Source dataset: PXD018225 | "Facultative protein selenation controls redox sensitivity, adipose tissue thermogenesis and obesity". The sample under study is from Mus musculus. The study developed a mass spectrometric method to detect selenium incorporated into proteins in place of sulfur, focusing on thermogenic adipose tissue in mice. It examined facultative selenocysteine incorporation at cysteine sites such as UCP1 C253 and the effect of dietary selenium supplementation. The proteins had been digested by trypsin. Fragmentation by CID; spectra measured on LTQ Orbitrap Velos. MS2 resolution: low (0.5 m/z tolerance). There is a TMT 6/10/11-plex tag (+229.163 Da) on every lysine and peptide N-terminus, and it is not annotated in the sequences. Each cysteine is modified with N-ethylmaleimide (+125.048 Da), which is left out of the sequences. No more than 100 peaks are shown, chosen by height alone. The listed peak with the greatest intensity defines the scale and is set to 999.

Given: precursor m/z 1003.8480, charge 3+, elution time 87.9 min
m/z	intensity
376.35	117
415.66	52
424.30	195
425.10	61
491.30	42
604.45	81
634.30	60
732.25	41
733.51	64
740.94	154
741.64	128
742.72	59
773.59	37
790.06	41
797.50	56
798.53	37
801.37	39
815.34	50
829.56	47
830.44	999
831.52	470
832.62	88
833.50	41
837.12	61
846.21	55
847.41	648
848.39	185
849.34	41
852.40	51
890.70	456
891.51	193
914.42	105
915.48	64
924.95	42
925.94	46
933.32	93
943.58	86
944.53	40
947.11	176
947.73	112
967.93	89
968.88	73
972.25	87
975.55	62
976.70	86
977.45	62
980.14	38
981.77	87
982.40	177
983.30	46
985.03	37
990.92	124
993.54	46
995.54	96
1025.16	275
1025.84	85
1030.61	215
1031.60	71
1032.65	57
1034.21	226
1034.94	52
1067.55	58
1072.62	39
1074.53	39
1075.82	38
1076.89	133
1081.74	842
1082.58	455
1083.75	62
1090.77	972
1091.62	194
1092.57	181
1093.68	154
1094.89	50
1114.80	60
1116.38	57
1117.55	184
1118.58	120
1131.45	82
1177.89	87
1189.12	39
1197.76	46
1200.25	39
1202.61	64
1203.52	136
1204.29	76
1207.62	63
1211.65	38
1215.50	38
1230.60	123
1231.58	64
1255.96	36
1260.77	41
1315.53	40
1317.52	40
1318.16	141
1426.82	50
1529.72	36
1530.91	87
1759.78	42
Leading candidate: RGMSADPEEYDLADLSSLPEIDK
Chance of being right: 0.99
Modified residues: only the fixed ones
Mass error: +5.6 ppm
Matched intensity: 55%
Cleavages seen: 13 of 22
Species: Mus musculus
Precursor neutral mass: 3008.522 Da
Cleavage: one end was not made by the enzyme
Residues the ladder does not order: R1-D6, P7-E9, Y10-D11, A13-D14
Identified fragments: 376.35: y1, 491.30: y2, 604.45: y3, 733.51: y4, 830.44: y5, 943.58: y6, 1030.61: y7, 1117.55: y8, 1230.60: y9, 1529.72: y12, 847.41: b6, 424.30: b6^2, 1202.61: b9, 740.94: b11^2, 797.50: b12^2, 890.70: b14^2, 947.11: b15^2, 990.92: b16^2, 1034.21: b17^2, 1090.77: b18^2, 1203.52: b20^2, 1317.52: b22^2, 1081.74: b18-18^2 or y17^2, 831.52: y5 iso1, 848.39: b6 iso1, 1031.60: y7 iso1, 1118.58: y8 iso1, 1231.58: y9 iso1